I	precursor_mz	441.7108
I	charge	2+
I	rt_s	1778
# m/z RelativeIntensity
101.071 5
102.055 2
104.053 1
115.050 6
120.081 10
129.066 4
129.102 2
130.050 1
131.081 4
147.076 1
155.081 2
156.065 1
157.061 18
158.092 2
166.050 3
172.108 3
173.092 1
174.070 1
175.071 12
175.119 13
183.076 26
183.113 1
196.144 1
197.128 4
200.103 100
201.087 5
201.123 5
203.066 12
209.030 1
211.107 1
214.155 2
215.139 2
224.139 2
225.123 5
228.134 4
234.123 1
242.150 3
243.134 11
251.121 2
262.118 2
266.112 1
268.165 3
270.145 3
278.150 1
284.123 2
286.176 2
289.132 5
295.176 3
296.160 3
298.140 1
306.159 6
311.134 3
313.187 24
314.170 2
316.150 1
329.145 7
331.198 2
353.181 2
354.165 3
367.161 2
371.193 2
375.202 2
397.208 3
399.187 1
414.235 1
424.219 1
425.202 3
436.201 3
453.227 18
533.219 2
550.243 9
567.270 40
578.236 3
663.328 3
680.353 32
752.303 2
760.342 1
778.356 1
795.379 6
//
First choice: SDLNFMR
Assignment confidence: almost certain, 99%
Calculated monoisotopic mass: 881.4065 Da | Error: +0.6 ppm | Backbone bonds with an ion: 6 of 6 | Protein match: Nebulin-related-anchoring protein (NRAP, Q86VF7) | Organism: Homo sapiens | Observed mass: 881.407 Da
Labelled peaks: 104.053 -> imm. M, 120.081 -> imm. F, 158.092 -> y1-NH3, 175.071 -> a2, 175.119 -> y1, 203.066 -> b2, 289.132 -> y2-NH3, 298.140 -> b3-H2O, 306.159 -> y2, 316.150 -> b3, 375.202 -> int. LNF, 436.201 -> y3-NH3, 453.227 -> y3, 550.243 -> y4-NH3, 567.270 -> y4, 663.328 -> y5-NH3, 680.353 -> y5, 778.356 -> y6-NH3, 795.379 -> y6

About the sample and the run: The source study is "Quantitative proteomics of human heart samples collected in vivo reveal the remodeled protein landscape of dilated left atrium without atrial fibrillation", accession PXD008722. Origin (species): Homo sapiens. Recorded for this sample: material: right atrium biopsy; clinical group: mitral valve regurgitation; fraction: 9. Proteolysis was carried out with trypsin. Mass spectrometer Q Exactive, fragmentation HCD.